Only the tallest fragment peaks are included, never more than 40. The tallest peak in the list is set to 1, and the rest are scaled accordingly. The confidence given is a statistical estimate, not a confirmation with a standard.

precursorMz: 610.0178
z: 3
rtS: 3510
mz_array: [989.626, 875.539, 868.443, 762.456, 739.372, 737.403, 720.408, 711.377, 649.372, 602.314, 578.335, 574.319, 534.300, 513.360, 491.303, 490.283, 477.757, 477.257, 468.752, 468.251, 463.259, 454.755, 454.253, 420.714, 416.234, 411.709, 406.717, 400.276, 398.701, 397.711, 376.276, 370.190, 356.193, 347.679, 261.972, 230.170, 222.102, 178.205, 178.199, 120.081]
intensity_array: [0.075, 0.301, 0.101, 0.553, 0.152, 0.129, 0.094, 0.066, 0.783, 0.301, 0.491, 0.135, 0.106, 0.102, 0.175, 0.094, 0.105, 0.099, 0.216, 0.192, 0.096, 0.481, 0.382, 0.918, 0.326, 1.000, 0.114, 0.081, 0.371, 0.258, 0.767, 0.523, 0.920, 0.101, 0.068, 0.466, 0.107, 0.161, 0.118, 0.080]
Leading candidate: [TMT6plex]-GEWHTIILASDK[TMT6plex] 99%
Modifications: a TMT 6/10/11-plex tag on the N-terminus and a TMT 6/10/11-plex tag on K12 | Calculated monoisotopic mass: 1827.0296 Da | Precursor error: +1.1 ppm | Matched intensity: 65% | Peptide ends: one end was not made by the enzyme
What each peak is:
ion	m/z
whole tag	230.17
b4++	370.19
y1	376.28
b5-H2O++	411.71
b2	416.23
b5++	420.71
b6-H2O++	468.25
b6-H2O++ iso1	468.75
b6++	477.26
b6++ iso1	477.76
y2	491.30
a3	574.32
y3	578.34
b3	602.31
y4	649.37
a4	711.38
b4	739.37
y5	762.46
y6	875.54

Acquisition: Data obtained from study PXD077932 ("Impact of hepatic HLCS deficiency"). Biological source: Mus musculus. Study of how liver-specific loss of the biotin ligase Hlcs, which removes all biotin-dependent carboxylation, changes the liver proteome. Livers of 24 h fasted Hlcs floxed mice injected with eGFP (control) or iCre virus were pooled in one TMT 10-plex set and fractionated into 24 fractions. Conditions of this sample: run type: fraction series; material: liver; genotype: Hlcs floxed; time: 24 h fasted; tmt mix: eGFP-injected control and iCre-injected Hlcs liver knockout; fraction: 8. Digestion enzyme: trypsin. Instrument and fragmentation method: Orbitrap Fusion Lumos, HCD.